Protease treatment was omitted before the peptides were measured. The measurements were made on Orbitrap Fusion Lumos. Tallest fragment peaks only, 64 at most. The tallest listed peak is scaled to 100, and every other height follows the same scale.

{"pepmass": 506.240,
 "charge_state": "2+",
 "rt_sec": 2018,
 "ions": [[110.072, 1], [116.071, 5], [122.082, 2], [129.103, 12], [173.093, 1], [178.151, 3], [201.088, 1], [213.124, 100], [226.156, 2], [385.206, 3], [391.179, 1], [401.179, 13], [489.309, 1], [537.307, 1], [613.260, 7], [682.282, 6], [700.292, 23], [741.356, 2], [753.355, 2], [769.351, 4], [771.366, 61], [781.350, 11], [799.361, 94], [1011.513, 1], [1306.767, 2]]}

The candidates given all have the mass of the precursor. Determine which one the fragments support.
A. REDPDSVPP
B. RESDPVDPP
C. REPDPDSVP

Candidate A. Matched b and y ions by option: 6 for A, 3 for B and 1 for C.

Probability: 0.99
Matched peaks: 116.071 (y1), 213.124 (y2), 391.179 (b7-H2O 2+), 401.179 (b3), 613.260 (b5), 682.282 (b6-H2O), 700.292 (b6), 771.366 (a7), 781.350 (b7-H2O), 799.361 (b7)